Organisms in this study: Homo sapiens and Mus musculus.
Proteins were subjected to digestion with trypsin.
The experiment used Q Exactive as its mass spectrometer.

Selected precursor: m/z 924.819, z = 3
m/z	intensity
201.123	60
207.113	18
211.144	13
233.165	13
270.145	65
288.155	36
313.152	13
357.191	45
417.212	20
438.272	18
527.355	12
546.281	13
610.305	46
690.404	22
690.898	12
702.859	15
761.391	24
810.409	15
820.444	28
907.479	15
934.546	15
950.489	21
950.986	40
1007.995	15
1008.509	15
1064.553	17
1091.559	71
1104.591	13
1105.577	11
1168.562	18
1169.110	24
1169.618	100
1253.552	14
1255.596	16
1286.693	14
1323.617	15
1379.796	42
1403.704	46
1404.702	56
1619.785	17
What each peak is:
y(6): 610.305
y(8): 820.444
y(9): 907.479
y(11): 1091.559
y(11)^2+: 546.281
y(14): 1404.702
y(14)^2+: 702.859
y(16): 1619.785
y(19)^2+: 950.986
y(20)^2+: 1007.995
y(21)^2+: 1064.553
y(23)^2+: 1169.618
b(2): 201.123
b(3): 288.155
b(3)-H2O: 270.145
b(4)-H2O: 417.212
PI internal: 211.144
SQP internal: 313.152
PILN internal: 438.272
Likeliest peptide: SLSFPILNPALSQPSQ[Deamidated]PSSPLPGSHGR
Confidence: 0.55
Not ruled out: SLSFPILNPALSQ[Deamidated]PSQPSSPLPGSHGR, probability 0.20; SLSFPILN[Deamidated]PALSQPSQPSSPLPGSHGR, probability 0.10
The peaks do not settle the modification site.